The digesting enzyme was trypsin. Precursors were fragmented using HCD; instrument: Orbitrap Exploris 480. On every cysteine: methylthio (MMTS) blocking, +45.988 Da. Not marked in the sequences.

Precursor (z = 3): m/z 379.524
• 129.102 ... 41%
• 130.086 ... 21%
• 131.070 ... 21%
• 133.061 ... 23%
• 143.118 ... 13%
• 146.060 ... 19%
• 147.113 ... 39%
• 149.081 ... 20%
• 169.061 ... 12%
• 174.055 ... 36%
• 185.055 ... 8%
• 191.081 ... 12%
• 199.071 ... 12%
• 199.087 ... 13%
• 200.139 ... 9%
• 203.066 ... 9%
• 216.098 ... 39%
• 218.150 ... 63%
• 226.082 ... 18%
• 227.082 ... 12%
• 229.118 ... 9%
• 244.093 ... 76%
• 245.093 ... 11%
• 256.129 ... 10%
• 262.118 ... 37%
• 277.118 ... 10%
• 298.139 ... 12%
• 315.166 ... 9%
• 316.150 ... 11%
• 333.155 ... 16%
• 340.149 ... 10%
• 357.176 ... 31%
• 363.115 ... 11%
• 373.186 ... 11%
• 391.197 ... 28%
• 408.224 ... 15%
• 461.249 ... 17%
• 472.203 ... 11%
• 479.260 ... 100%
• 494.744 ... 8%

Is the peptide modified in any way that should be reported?
Yes. The peptide carries the following: oxidation to kynurenine on W8.

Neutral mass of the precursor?
Applying (m/z − 1.00728) × 3 yields 1135.550 Da.

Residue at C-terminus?
Lysine, symbol K.

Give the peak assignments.
479.260 is y4, 244.093 is b2, 218.150 is y2, 129.102 is y1-H2O, 147.113 is y1, 216.098 is a2, 262.118 is internal AW[Trp->Kynurenin], 357.176 is b3, 391.197 is y3-NH3, 130.086 is y1-NH3, 226.082 is b2-H2O, 461.249 is y4-H2O, 333.155 is internal AW[Trp->Kynurenin]A, 408.224 is y3, 298.139 is internal IDS-H2O, 472.203 is b4, 316.150 is internal IDS, 340.149 is b3-NH3, 200.139 is y2-H2O, 203.066 is internal DS, 229.118 is internal ID, 185.055 is internal DS-H2O

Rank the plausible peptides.
NEIDSVAW[Trp->Kynurenin]AK
Estimated probability: 90%

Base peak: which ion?
The ion at m/z 479.260 is y4, corresponding to the last 4 residues (AWAK), charge 1+.

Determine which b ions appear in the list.
b2, b3 and b4.